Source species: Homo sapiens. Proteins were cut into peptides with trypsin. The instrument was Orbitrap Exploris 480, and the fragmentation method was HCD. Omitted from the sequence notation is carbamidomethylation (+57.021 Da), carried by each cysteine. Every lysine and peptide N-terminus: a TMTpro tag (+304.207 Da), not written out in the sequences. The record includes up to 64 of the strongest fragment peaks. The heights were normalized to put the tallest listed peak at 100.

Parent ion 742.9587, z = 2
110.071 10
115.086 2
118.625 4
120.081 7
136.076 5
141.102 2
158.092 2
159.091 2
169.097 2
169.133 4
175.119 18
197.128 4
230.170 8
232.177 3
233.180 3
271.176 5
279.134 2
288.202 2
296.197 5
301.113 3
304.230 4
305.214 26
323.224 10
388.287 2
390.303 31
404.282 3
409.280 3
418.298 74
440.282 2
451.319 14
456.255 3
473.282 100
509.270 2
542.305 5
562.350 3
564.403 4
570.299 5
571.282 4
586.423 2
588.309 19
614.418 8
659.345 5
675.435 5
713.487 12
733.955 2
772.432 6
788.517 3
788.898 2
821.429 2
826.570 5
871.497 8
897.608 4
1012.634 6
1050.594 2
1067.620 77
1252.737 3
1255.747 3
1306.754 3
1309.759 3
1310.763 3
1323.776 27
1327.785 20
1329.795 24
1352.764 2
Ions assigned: y4 (473.282); y10 (1067.620); b1 (418.298); a1 (390.303); whole tag (305.214); y5 (588.309); y1 (175.119); b4 (713.487); b3 (614.418); y8 (871.497); b7 (1012.634); y7 (772.432); b5 (826.570); internal-PVV (296.197); y6 (659.345); y2-NH3 (271.176); internal-PV (197.128); b6 (897.608); internal-PV-CO (169.133); y5-NH3 (571.282); internal-PVVL (409.280); y4-NH3 (456.255); internal-N(deam)GQ (301.113); y10-NH3 (1050.594); y1-NH3 (158.092); a3 (586.423); p-H2O 2+ (733.955); y2 (288.202)
Leading candidate: LPVVLAN(deam)GQIR - confident
Modifications: deamidation on N7; Elemental formula: C61[13C]7H118N16[15N]2O18; Intensity explained: 68%; Backbone bonds with an ion: 8 of 10; Protein: IgGFc-binding protein (FCGBP, Q9Y6R7); Protein's organism: Homo sapiens; Residues the ladder does not order: P2-V3, G8-Q9